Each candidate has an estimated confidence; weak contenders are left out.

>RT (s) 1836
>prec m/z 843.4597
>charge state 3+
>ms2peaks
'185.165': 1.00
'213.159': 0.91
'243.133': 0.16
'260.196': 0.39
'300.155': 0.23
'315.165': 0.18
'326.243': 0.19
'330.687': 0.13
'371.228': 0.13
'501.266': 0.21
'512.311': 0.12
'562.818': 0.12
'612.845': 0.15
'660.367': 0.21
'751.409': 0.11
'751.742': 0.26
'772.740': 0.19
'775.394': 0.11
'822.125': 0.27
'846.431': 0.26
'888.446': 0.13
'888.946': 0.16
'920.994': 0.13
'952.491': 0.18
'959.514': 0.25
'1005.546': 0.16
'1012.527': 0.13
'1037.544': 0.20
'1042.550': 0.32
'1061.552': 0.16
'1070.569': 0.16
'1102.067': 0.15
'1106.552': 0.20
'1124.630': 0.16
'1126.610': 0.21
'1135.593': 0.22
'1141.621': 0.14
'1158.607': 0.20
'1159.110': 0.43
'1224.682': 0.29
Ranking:
* VILEGLKQEVDVVM(+15.99)LADRDEIK (very high)
Modifications: oxidation on M14 | Molecular formula: C110H190N28O37S | Calculated mass: 2527.3567 Da | Cleavages seen: 14 of 21 | Species: Acetivibrio thermocellus | Stretches of unproven order: V1-I2, Q8-D11, R18-D19, I21-K22
Fragment annotation:
* 185.165 = a2
* 213.159 = b2
* 243.133 = LE internal
* 260.196 = y2
* 300.155 = LEG internal
* 326.243 = b3
* 330.687 = y5 2+
* 371.228 = y3-H2O
* 512.311 = b5
* 612.845 = b11 2+
* 660.367 = y5
* 772.740 = y20 3+
* 775.394 = y6
* 822.125 = precursor-CH4SO 3+
* 846.431 = y7
* 888.446 = y15 2+
* 888.946 = y15 2+ iso1
* 952.491 = y16 2+
* 959.514 = y8
* 1005.546 = y18-CH4SO 2+
* 1037.544 = y18 2+
* 1042.550 = y9-CH4SO
* 1070.569 = b19 2+
* 1102.067 = y19 2+
* 1106.552 = y9
* 1126.610 = y20-CH4SO 2+
* 1141.621 = y10-CH4SO
* 1158.607 = y20 2+
* 1159.110 = y20 2+ iso1
* 1224.682 = b11

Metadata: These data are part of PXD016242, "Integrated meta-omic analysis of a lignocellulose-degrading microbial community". Proteolysis was carried out with trypsin. For these measurements the instrument was Q Exactive and fragmentation was done by HCD.